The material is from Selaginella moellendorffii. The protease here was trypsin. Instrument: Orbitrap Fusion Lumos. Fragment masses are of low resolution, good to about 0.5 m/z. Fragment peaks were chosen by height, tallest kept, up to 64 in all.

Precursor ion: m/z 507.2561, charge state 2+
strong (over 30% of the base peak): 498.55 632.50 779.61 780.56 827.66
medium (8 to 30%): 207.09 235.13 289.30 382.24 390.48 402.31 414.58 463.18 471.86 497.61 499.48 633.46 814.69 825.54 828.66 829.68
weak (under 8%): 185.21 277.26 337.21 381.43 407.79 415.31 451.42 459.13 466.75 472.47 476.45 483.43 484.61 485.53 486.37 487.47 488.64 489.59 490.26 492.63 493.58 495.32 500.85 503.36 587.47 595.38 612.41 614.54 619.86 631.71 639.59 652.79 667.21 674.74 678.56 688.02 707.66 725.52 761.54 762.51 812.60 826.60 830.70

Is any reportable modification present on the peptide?
Modifications to report: none.

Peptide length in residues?
8 residues long.

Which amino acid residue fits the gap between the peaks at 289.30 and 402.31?
Observed difference: 113.01. Matching residue: leucine or isoleucine (L/I). Residue mass: 113.08.

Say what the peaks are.
* 289.30 = y2
* 402.31 = y3
* 503.36 = y4
* 632.50 = y5
* 779.61 = y6
* 390.48 = y6^2+
* 471.86 = y7^2+
* 235.13 = b2
* 382.24 = b3
* 612.41 = b5
* 725.52 = b6
* 614.54 = y5-18
* 761.54 = y6-18
* 207.09 = a2
* 498.55 = precursor-18^2+
* 633.46 = y5 isotope
* 780.56 = y6 isotope

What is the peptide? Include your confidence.
AYFETLNR, 99%

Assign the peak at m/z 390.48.
The peak at m/z 390.48 is assigned to y6^2+, which represents the last 6 residues (FETLNR), charge 2+.

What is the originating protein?
phosphoenolpyruvate carboxykinase (ATP) (SELMODRAFT_142633, D8R0I2), residues 620 to 627; the same sequence is also encoded elsewhere (other genes: 1).